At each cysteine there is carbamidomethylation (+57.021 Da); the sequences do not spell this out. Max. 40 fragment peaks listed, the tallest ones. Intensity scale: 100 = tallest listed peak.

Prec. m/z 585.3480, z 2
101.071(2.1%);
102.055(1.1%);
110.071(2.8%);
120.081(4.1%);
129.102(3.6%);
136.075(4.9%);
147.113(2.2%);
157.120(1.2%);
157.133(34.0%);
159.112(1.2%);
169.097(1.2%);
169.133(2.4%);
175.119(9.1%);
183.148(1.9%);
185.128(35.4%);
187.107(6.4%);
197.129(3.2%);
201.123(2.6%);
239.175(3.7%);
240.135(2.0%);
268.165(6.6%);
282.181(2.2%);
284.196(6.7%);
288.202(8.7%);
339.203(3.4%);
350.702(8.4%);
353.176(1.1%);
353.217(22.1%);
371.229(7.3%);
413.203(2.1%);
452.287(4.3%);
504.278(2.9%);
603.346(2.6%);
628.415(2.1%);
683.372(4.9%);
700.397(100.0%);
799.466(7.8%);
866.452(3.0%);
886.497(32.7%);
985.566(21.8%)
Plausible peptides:
#1 AIVSVPVSEIR: very high, 99%
Modifications: none
Calculated monoisotopic mass: 1168.6816 Da
Explained intensity: 87%
Bonds covered: 8 of 10
Protein's organism: Homo sapiens
Peak labels:
101.071(2.1%) (n/a);
102.055(1.1%) (immonium E);
110.071(2.8%) (n/a);
120.081(4.1%) (n/a);
129.102(3.6%) (n/a);
136.075(4.9%) (n/a);
147.113(2.2%) (n/a);
157.120(1.2%) (n/a);
157.133(34.0%) (a2);
159.112(1.2%) (VS-CO internal);
169.097(1.2%) (VS-H2O internal);
169.133(2.4%) (VP-CO internal);
175.119(9.1%) (y1);
183.148(1.9%) (n/a);
185.128(35.4%) (b2);
187.107(6.4%) (VS internal);
197.129(3.2%) (VP internal);
201.123(2.6%) (n/a);
239.175(3.7%) (n/a);
240.135(2.0%) (n/a);
268.165(6.6%) (n/a);
282.181(2.2%) (n/a);
284.196(6.7%) (b3);
288.202(8.7%) (y2);
339.203(3.4%) (n/a);
350.702(8.4%) (y6^2+);
353.176(1.1%) (n/a);
353.217(22.1%) (b4-H2O);
371.229(7.3%) (b4);
413.203(2.1%) (PVSE internal);
452.287(4.3%) (b5-H2O);
504.278(2.9%) (y4);
603.346(2.6%) (y5);
628.415(2.1%) (n/a);
683.372(4.9%) (y6-NH3);
700.397(100.0%) (y6);
799.466(7.8%) (y7);
866.452(3.0%) (n/a);
886.497(32.7%) (y8);
985.566(21.8%) (y9)

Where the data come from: Sample source (organism): Homo sapiens. Recorded for this sample: fraction: 08. Tandem mass spectra were obtained by HCD.